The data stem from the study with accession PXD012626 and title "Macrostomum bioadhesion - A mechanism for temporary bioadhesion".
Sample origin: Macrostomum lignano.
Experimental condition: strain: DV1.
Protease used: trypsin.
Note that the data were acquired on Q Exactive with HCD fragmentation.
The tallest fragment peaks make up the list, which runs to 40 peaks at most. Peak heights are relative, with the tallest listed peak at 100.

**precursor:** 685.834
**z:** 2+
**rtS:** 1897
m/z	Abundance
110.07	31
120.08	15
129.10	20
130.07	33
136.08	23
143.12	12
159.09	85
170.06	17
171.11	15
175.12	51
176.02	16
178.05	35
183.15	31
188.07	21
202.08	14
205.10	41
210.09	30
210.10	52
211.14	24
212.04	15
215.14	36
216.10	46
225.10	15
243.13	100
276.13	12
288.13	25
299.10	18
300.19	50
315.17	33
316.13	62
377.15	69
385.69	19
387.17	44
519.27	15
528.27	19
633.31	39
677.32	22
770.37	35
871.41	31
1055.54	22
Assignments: 175.12 [y1+], 519.27 [y4+], 633.31 [y5+], 770.37 [y6+], 385.69 [y6++], 871.41 [y7+], 1055.54 [y9+], 528.27 [y9++], 316.13 [b2+], 387.17 [b3+], 288.13 [a2+], 677.32 [precursor-NH3++], 110.07 [H immonium], 159.09 [W immonium]
ID: WEALTHNSAWR (almost certain, 99%)
Theoretical neutral mass: 1369.6527 Da
Intensity explained: 39%
Measured neutral mass: 1369.653 Da